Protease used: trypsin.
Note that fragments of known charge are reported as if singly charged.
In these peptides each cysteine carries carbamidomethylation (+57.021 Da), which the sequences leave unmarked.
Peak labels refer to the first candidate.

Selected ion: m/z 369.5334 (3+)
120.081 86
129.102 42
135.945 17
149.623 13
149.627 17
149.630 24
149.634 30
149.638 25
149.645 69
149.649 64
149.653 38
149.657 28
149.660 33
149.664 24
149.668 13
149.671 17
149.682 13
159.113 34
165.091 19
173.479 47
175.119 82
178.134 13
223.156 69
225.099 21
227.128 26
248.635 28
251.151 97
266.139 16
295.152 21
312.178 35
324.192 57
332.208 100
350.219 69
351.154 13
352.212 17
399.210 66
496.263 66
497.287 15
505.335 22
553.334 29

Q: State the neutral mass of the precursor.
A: That works out to 1105.578 Da: (m/z − 1.00728) × 3.

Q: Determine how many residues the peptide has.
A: 9 residues.

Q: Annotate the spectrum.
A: 175.12: y(1); 312.18: y(2); 399.21: y(3); 496.26: y(4); 248.64: y(4)^2; 251.15: b(2); 350.22: b(3); 497.29: b(4); 295.15: y(2)-NH3; 332.21: b(3)-H2O; 223.16: a(2); 225.10: int(SH); 120.08: immonium F

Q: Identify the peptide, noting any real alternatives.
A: HLVFNPSHR - 99%

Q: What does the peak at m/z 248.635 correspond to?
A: What appears at m/z 248.635 is y(4)^2, namely the last 4 residues (PSHR), charge 2+.

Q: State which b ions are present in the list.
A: b2, b3 and b4.